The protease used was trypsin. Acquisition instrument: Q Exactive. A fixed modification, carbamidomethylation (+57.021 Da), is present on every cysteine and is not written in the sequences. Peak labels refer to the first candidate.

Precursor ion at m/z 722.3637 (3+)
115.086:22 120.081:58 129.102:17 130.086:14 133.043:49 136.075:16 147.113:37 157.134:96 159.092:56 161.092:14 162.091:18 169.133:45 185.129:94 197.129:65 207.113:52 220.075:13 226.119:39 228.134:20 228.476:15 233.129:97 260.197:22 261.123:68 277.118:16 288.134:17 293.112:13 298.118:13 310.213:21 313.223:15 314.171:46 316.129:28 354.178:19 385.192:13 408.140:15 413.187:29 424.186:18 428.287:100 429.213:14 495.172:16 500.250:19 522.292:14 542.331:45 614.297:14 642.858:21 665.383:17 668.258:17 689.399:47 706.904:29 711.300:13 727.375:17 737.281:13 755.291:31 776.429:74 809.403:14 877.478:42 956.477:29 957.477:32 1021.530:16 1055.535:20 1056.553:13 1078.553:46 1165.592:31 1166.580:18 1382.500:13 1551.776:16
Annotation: y1 +K (147.113), y2 +L (260.197), y4 +PA (428.287), y5 +N (542.331), y6 +F (689.399), y7 +S (776.429), y8 +T (877.478), y10 +GS (1021.530), y11 +G (1078.553), y12 +S (1165.592), b2 +AL (185.129), b3 +E (314.171), b4 +W (500.250), b7 +LGG (727.375), y1-H2O (129.102), y1-NH3 (130.086), y3-H2O (313.223), a2 (157.134), int. LGG (228.134), int. EW-CO (288.134), int. EW-H2O (298.118), int. EW (316.129), int. LEW (429.213), immonium F (120.081), immonium C(cam) (133.043), immonium W (159.092)
Interpretation: ALEWLGGICSGGSTSFNPALK
Chance of being right: 99%
Monoisotopic mass: 2164.0623 Da
Error: +3.2 ppm
Share of listed intensity explained: 52%
Backbone bonds with an ion: 14 of 20
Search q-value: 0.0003
Precursor neutral mass: 2164.069 Da
Stretches of unproven order: A1-L2, L5-G7, I8-C9, G12-S13, P18-A19